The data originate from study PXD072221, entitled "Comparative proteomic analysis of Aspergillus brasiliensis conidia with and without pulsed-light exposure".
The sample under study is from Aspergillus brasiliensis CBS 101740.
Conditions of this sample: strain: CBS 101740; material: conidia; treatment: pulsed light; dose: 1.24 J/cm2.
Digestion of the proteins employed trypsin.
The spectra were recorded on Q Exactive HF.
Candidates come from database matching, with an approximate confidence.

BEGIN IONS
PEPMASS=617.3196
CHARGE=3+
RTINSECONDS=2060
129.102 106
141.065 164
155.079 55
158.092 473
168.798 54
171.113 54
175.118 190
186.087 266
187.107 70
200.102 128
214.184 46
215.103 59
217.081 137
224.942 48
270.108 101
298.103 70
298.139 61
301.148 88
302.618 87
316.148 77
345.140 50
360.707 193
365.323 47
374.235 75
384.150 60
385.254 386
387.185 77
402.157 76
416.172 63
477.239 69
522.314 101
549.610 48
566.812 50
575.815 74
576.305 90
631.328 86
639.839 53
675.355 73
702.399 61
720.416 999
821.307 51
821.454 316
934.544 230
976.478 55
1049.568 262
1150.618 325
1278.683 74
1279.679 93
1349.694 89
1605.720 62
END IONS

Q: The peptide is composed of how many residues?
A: Its length is 17 residues.

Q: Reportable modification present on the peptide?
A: Negative.

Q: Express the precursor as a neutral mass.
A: 1848.937 Da; that is (m/z − 1.00728) times 3.

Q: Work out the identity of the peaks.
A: {"a2": 158.092, "VA internal": 171.113, "y1": 175.118, "b2": 186.087, "DV-CO internal": 187.107, "AQ internal": 200.102, "DV internal": 215.103, "TD internal": 217.081, "b3-NH3": 270.108, "TDV-H2O internal": 298.139, "AQT internal": 301.148, "TDV internal": 316.148, "QTD internal": 345.140, "y6++": 360.707, "b4-H2O": 384.150, "y3": 385.254, "ATDV internal": 387.185, "b4": 402.157, "y4": 522.314, "y10-H2O++": 566.812, "y10++": 575.815, "y11-NH3++": 631.328, "y11++": 639.839, "y12++": 675.355, "y6-H2O": 702.399, "y6": 720.416, "y7": 821.454, "y8": 934.544, "y9": 1049.568, "y10": 1150.618, "y11": 1278.683, "y11 M+1": 1279.679, "y12": 1349.694}

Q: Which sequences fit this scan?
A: NATDVAQTDLTPTHPIR (prob. 0.99)

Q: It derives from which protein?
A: 14-3-3 domain-containing protein (ASPBRDRAFT_197436, A0A1L9UGE7), residues 183 to 199.

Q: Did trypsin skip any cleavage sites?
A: No site was missed.